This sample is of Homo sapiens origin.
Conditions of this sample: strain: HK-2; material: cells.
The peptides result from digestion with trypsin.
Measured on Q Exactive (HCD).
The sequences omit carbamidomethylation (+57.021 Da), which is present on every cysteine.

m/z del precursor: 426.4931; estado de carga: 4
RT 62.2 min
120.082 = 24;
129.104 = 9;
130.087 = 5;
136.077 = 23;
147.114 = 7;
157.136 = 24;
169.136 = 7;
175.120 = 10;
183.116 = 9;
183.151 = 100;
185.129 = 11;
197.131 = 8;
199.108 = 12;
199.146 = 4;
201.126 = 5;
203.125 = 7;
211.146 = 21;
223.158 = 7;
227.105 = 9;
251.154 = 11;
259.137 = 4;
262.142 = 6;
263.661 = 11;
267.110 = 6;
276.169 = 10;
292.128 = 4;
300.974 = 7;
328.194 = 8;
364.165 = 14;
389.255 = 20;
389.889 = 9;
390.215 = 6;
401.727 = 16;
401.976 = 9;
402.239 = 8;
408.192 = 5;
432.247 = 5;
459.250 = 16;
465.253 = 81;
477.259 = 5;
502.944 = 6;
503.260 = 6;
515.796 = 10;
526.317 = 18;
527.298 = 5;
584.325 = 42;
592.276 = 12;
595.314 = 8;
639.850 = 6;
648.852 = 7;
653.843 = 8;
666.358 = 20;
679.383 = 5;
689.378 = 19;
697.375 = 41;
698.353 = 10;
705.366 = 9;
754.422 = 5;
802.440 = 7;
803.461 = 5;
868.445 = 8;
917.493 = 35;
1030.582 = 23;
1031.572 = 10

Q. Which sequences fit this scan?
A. {"VPIPEHIDIYHLTR": "firm"}

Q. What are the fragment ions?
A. Y immonium 136.077 | a2 169.136 | y1 175.120 | int(PI-CO) 183.151 | b2 197.131 | int(PE-CO) 199.108 | int(PI) 211.146 | int(HI-CO) 223.158 | int(PE) 227.105 | int(HI) 251.154 | y2-NH3 259.137 | y4 2+ 263.661 | int(EH) 267.110 | y2 276.169 | int(PEH) 364.165 | y3 389.255 | y9 3+ 389.889 | y13 4+ 401.727 | y13 4+ isotope 401.976 | y7 2+ 459.250 | y11 3+ 465.253 | y12 3+ 502.944 | y8 2+ 515.796 | y4 526.317 | y9 2+ 584.325 | int(PEHID) 592.276 | y10-H2O 2+ 639.850 | b11-H2O 2+ 648.852 | y5 689.378 | y11 2+ 697.375 | int(PEHIDI) 705.366 | y13 2+ 802.440 | y7 917.493 | y8 1030.582